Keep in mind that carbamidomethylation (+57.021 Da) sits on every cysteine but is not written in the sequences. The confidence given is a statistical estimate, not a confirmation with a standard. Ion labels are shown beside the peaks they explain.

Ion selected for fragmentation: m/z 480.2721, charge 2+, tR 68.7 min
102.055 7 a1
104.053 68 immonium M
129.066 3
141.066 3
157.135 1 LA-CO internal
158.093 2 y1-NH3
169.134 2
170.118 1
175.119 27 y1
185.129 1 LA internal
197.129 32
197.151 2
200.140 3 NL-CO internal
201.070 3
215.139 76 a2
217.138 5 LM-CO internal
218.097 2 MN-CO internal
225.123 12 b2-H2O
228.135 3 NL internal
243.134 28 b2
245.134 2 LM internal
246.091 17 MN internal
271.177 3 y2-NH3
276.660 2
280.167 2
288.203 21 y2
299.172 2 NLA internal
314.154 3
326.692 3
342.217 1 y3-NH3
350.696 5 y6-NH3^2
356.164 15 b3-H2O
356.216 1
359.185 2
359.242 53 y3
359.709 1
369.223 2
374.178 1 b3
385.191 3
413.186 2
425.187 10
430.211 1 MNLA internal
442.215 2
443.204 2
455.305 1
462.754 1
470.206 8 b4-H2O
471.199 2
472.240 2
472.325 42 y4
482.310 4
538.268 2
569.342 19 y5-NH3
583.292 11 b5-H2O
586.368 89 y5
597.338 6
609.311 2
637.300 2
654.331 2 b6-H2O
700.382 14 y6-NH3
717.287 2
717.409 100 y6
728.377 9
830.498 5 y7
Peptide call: ELMNLAIR
Match confidence: 0.99
Modifications: none; Precursor error: +2.8 ppm; Cleavages seen: 7 of 7; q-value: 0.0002; Measured neutral mass: 958.530 Da; Order taken from the database: none

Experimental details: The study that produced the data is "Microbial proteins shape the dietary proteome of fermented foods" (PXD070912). The peptides come from proteins digested with trypsin. Instrument: Orbitrap Exploris 480; fragmentation: HCD.